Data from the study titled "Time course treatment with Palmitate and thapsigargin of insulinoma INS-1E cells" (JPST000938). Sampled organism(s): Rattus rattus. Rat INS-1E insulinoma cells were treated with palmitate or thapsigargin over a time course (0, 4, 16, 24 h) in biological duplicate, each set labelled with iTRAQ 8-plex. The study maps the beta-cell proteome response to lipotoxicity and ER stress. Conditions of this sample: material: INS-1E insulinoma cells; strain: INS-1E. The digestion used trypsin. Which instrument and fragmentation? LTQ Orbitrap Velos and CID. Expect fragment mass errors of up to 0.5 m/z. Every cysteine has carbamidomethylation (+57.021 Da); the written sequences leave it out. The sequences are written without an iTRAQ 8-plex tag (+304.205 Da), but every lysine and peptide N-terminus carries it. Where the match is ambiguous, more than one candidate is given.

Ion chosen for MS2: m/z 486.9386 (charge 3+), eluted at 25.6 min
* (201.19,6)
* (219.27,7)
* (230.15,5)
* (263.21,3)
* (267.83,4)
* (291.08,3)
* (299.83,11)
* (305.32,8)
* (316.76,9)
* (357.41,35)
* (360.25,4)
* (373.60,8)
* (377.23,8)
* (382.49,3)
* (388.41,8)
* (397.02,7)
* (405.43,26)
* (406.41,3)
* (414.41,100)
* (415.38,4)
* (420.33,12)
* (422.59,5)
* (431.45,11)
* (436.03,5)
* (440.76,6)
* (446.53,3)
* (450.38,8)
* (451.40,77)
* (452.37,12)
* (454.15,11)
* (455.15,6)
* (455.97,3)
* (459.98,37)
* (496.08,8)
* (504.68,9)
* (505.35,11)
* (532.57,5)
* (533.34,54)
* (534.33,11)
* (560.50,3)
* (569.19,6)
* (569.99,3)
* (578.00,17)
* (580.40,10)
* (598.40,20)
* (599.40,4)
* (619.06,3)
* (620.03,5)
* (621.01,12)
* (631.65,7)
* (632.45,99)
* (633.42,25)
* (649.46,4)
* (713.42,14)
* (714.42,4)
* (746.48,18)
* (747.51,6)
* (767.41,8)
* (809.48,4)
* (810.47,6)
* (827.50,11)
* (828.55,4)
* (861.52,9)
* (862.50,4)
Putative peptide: DLVNDM(+15.99)K (very strong, 99%)
Mods: oxidation on M6; Precursor mass error: -4.8 ppm; Matched intensity: 70%; Bonds covered: 6 of 6; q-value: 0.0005; Protein match: Annexin A5 (Anxa5, P14668); Location: 62-68; Measured neutral mass: 1457.794 Da
Peak labels:
y1: 451.40
y2: 598.40
y2^2+: 299.83
y3: 713.42
y3^2+: 357.41
y4: 827.50
y4^2+: 414.41
b1: 420.33
b2: 533.34
b3: 632.45
b3^2+: 316.76
b4: 746.48
b5: 861.52
b5^2+: 431.45
b6^2+: 504.68
y2-H2O: 580.40
y4-H2O: 809.48
y4-NH3: 810.47
y4-H2O^2+: 405.43
y1 iso1: 452.37
b2 iso1: 534.33
y2 iso1: 599.40
b3 iso1: 633.42
y3 iso1: 714.42
b4 iso1: 747.51
y4 iso1: 828.55
b5 iso1: 862.50